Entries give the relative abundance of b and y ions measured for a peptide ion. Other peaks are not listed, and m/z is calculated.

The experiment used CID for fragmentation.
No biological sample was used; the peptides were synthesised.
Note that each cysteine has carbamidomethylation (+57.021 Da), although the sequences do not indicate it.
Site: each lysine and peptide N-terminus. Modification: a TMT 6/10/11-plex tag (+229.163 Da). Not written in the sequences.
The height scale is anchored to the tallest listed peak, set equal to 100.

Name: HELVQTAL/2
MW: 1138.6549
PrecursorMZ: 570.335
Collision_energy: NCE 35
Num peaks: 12
304.1867 4 y(3)
354.7157 3 b(4)^2+
418.7450 18 b(5)^2+
432.2453 6 y(4)
469.2689 28 b(6)^2+
496.2717 100 b(2)
504.7874 58 b(7)^2+
531.3137 1 y(5)
609.3558 10 b(3)
708.4242 30 b(4)
836.4828 21 b(5)
937.5305 3 b(6)

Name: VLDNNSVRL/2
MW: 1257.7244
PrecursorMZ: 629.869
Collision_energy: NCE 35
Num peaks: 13
329.2386 18 b(1)
442.3227 10 b(2)
474.3035 2 y(4)
557.3496 100 b(3)
564.3221 43 b(8)^2+
588.3464 2 y(5)
671.3926 5 b(4)
702.3893 92 y(6)
785.4355 8 b(5)
817.4163 10 y(7)
872.4675 10 b(6)
930.5003 25 y(8)
971.5359 8 b(7)

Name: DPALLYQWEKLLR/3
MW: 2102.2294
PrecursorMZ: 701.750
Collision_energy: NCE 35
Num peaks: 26
288.2030 1 y(2)
345.1971 23 b(1)
379.7761 10 y(4)^2+
401.2871 1 y(3)
442.2499 1 b(2)
444.2974 2 y(5)^2+
513.2870 4 b(3)
537.3371 4 y(6)^2+
601.3664 4 y(7)^2+
626.3711 15 b(4)
682.8980 11 y(8)^2+
739.4551 22 b(5)
758.5450 5 y(4)
795.9821 4 y(10)^2+
831.5007 2 y(11)^2+
851.9821 13 b(10)^2+
880.0270 100 y(12)^2+
887.5876 4 y(5)
902.5185 5 b(6)
908.5241 18 b(11)^2+
965.0662 26 b(12)^2+
1030.5770 7 b(7)
1073.6669 5 y(6)
1201.7255 2 y(7)
1345.6990 2 b(9)
1364.7888 3 y(8)

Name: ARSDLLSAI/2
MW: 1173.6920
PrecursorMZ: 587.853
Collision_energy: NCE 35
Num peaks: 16
203.1390 4 y(2)
290.1711 3 y(3)
301.2073 1 b(1)
330.1873 97 b(4)^2+
386.7294 25 b(5)^2+
443.2714 44 b(6)^2+
457.3084 5 b(2)
486.7874 100 b(7)^2+
516.3392 4 y(5)
522.3060 97 b(8)^2+
544.3405 1 b(3)
659.3674 21 b(4)
772.4515 11 b(5)
885.5355 27 b(6)
972.5676 12 b(7)
1043.6046 9 b(8)

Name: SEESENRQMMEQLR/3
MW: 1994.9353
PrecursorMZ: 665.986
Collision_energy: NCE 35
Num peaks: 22
288.2030 3 y(2)
317.2022 3 b(1)
416.2616 12 y(3)
446.2448 11 b(2)
531.2567 10 b(7)^2+
545.3042 9 y(4)
546.2761 5 y(8)^2+
575.2874 22 b(3)
595.2859 14 b(8)^2+
603.2975 100 y(9)^2+
676.3447 10 y(5)
711.3348 36 y(11)^2+
726.3265 17 b(10)^2+
775.8561 15 y(12)^2+
790.8478 29 b(11)^2+
791.3621 65 b(5)
807.3851 12 y(6)
840.3774 10 y(13)^2+
854.8770 49 b(12)^2+
905.4050 5 b(6)
911.4191 37 b(13)^2+
935.4437 13 y(7)

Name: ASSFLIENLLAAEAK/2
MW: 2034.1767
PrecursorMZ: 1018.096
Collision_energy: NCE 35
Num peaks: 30
301.2073 3 b(1)
376.2757 18 y(1)
388.2393 7 b(2)
447.3128 49 y(2)
475.2714 18 b(3)
576.3555 32 y(3)
594.3453 19 y(9)^2+
622.3398 51 b(4)
647.3926 49 y(4)
707.4294 14 y(11)^2+
718.4297 70 y(5)
735.4238 100 b(5)
831.5137 61 y(6)
848.5079 73 b(6)
944.5978 26 y(7)
977.5505 55 b(7)
1058.6407 60 y(8)
1091.5934 54 b(8)
1187.6833 90 y(9)
1204.6775 78 b(9)
1300.7673 66 y(10)
1317.7616 66 b(10)
1388.7987 50 b(11)
1413.8514 34 y(11)
1459.8358 26 b(12)
1560.9199 15 y(12)
1588.8784 30 b(13)
1647.9519 11 y(13)
1659.9155 13 b(14)
1734.9839 17 y(14)

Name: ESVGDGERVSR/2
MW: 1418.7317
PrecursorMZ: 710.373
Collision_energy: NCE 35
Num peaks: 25
262.1510 1 y(2)
352.1959 3 y(6)^2+
359.2128 17 b(1)
361.2194 9 y(3)
446.2448 10 b(2)
487.7543 2 y(9)^2+
517.3205 25 y(4)
530.2670 4 b(8)^2+
531.2703 17 y(10)^2+
545.3132 11 b(3)
579.8013 3 b(9)^2+
602.3347 11 b(4)
623.3173 34 b(10)^2+
646.3631 40 y(5)
703.3846 73 y(6)
717.3616 100 b(5)
774.3831 2 b(6)
818.4115 2 y(7)
875.4330 4 y(8)
903.4257 24 b(7)
974.5014 1 y(9)
1059.5269 3 b(8)
1061.5334 8 y(10)
1158.5952 2 b(9)
1245.6273 12 b(10)

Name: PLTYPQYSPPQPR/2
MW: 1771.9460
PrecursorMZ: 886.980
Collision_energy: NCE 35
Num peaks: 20
272.1717 2 y(2)
440.3070 18 b(2)
497.2831 10 y(4)
535.2749 2 y(9)^2+
541.3547 31 b(3)
594.3358 26 y(5)
681.3679 11 y(6)
704.4180 36 b(4)
801.4708 3 b(5)
844.4312 10 y(7)
929.5294 8 b(6)
972.4897 4 y(8)
1069.5425 100 y(9)
1092.5928 11 b(7)
1179.6248 30 b(8)
1232.6058 30 y(10)
1333.6536 25 y(11)
1446.7375 5 y(12)
1501.7888 5 b(11)
1598.8416 3 b(12)